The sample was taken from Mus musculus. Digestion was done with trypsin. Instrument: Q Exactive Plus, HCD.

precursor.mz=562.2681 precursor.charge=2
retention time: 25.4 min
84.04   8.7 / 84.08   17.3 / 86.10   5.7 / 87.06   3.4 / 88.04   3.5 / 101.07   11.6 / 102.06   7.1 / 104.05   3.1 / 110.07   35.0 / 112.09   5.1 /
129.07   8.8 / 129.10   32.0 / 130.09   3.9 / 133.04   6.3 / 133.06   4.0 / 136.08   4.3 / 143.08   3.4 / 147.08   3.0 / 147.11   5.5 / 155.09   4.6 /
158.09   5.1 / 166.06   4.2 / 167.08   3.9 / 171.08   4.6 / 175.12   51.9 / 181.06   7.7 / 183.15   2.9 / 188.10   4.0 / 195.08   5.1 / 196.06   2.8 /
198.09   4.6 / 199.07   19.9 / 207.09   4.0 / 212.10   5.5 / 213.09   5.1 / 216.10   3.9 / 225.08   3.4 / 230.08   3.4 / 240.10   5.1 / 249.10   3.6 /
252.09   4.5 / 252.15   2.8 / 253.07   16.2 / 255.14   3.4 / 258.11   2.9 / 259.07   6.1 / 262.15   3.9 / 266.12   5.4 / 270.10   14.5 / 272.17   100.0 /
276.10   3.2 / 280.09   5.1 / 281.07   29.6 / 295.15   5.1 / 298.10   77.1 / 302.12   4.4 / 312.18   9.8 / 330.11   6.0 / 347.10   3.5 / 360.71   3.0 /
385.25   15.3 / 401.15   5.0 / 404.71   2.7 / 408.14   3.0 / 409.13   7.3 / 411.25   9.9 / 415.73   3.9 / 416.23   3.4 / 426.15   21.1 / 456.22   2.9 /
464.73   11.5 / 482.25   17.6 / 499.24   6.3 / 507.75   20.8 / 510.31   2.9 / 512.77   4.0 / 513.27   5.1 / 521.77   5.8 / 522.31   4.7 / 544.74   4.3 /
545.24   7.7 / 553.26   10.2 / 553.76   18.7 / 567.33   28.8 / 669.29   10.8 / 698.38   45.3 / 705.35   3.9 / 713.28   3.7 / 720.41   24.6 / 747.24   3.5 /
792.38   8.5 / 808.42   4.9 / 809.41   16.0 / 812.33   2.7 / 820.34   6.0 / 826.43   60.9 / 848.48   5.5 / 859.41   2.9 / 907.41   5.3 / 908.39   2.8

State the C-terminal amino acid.
The residue is arginine (R).

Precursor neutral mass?
1122.522 Da, i.e. (m/z − 1.00728) × 2.

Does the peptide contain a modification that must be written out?
Yes. Modification entry: carbamidomethylation on C1.

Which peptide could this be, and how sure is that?
1) C(+57.02)HQMGVVHR, confident, 99%

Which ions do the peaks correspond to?
84.04 [imm. Q-NH3], 101.07 [imm. Q], 104.05 [imm. M], 110.07 [imm. H], 112.09 [imm. R-NH3], 133.04 [a_1+], 158.09 [y_1-NH3+], 175.12 [y_1+], 266.12 [int HQ], 270.10 [a_2+], 280.09 [b_2-H2O+], 295.15 [y_2-NH3+], 298.10 [b_2+], 312.18 [y_2+], 408.14 [b_3-H2O+], 409.13 [b_3-NH3+], 411.25 [y_3+], 426.15 [b_3+], 482.25 [y_8++], 510.31 [y_4+], 553.26 [prec-H2O++], 567.33 [y_5+], 698.38 [y_6+], 713.28 [b_6+], 809.41 [y_7-NH3+], 826.43 [y_7+]

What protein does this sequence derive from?
Calcium/calmodulin-dependent protein kinase type II subunit alpha (Camk2a, P11798), residues 126 to 134 (shared; other genes: 1).